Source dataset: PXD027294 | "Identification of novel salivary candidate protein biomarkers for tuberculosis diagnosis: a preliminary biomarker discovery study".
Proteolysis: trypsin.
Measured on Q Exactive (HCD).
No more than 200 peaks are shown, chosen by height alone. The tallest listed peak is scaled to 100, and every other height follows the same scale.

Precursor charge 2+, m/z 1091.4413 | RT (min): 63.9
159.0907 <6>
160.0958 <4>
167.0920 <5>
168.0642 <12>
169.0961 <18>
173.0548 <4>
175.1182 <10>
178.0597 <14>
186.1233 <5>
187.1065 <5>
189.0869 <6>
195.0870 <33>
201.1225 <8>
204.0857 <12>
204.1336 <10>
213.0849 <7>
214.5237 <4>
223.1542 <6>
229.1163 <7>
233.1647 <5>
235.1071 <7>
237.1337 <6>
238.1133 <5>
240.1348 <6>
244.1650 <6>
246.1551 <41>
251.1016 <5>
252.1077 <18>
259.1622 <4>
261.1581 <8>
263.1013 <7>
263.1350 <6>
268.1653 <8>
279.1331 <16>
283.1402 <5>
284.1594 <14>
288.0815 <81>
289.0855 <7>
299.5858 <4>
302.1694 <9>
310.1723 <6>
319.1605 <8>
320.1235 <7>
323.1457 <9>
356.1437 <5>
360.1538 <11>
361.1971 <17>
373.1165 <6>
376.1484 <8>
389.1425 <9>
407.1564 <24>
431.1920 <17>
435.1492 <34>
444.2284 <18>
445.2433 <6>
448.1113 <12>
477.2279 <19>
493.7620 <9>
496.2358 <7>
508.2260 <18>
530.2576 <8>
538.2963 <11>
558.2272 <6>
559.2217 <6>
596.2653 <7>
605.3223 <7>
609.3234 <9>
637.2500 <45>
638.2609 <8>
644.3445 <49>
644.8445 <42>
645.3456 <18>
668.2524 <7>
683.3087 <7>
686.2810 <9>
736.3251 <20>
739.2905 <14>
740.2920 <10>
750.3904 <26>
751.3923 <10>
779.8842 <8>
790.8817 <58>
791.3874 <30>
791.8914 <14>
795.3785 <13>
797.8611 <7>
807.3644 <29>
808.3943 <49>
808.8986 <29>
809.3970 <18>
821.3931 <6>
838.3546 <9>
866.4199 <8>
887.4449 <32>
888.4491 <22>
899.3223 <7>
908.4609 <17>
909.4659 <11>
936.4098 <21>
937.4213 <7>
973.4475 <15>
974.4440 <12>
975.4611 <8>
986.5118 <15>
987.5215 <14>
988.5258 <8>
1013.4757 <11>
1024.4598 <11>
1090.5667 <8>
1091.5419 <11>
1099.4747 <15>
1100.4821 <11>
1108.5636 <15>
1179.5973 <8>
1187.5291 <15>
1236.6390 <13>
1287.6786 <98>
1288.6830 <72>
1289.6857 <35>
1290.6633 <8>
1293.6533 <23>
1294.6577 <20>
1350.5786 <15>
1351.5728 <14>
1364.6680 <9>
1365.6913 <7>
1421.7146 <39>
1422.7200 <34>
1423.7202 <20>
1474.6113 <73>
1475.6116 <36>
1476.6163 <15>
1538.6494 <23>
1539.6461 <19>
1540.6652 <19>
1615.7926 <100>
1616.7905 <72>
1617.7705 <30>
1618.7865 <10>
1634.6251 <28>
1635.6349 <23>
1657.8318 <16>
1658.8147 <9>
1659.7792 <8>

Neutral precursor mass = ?
2180.868 Da. Working: subtract the proton mass 1.00728 from the m/z, then multiply by 2.

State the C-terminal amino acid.
Lysine, written K.

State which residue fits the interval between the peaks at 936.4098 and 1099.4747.
Spacing 163.0649 -> tyrosine (Y), residue mass 163.0633.

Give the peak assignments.
y2+: 204.1336
y3+: 319.1605
y5+: 477.2279
y7+: 736.3251
y8+: 807.3644
y9+: 936.4098
y10+: 1099.4747
y13+: 1474.6113
y14+: 1634.6251
b2+: 173.0548
b3+: 288.0815
b4+: 435.1492
y2-H2O+: 186.1233
y2-NH3+: 187.1065
a4+: 407.1564
internal-GDF: 320.1235
internal-C(cam)PD: 373.1165
internal-PDY: 376.1484
internal-PDYYE: 668.2524
internal-PDYYEA: 739.2905
b3+ 13C: 289.0855
internal-PDYYEA 13C: 740.2920
y9+ 13C: 937.4213
y10+ 13C: 1100.4821
y13+ 13C: 1475.6116
y13+ 13C2: 1476.6163
y14+ 13C: 1635.6349

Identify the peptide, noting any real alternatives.
DGDFIC(cam)PDYYEAVC(cam)GTDGK
Certainty: 0.99
Lower-ranked matches: none found

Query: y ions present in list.
y2, y3, y5, y7, y8, y9, y10, y13 and y14.

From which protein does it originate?
Serine protease inhibitor Kazal-type 5 (SPINK5, Q9NQ38), residues 106 to 124.

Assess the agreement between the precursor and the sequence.
Calculated m/z 1091.4406 implies an error of +0.6 ppm.